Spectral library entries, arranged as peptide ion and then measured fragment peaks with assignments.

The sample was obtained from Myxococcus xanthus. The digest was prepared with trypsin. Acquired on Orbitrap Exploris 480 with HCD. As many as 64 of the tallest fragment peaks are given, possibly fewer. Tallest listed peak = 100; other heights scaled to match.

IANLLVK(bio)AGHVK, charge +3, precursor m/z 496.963
790.482:100
865.473:88 "y6"
964.538:65 "y7"
688.394:61 "y11^2"
511.301:61 "y5"
661.443:60
299.172:58 "b3"
539.315:47 "y8^2"
310.158:45
355.205:40
581.843:39
581.354:38
1077.631:38 "y8"
384.223:33
271.140:30
440.262:30 "y4"
652.881:30 "y10^2"
514.372:29
629.409:29
709.401:28
313.187:28
341.217:25 "internal-NLL"
595.861:21 "y9^2"
482.777:20 "y7^2"
433.239:20 "y6^2"
412.256:20 "b4"
401.288:20
298.213:19
460.271:19
465.771:18
452.287:16
383.238:16 "y3"
253.093:15
272.174:15
469.309:15
387.901:14
510.796:14
314.133:14
742.490:14
288.201:13
612.357:12
878.451:12
369.248:12
919.541:12
832.431:12
719.370:11
596.356:11
254.150:11
779.371:11
614.360:11
974.540:11
638.364:10
268.167:10
671.388:9
478.758:9
417.246:9
631.881:9
381.253:9
482.241:8
271.174:8 "a3"
255.147:8
383.182:8
339.206:8
365.195:8 "internal-AGHV"
Confidence in the match: 90%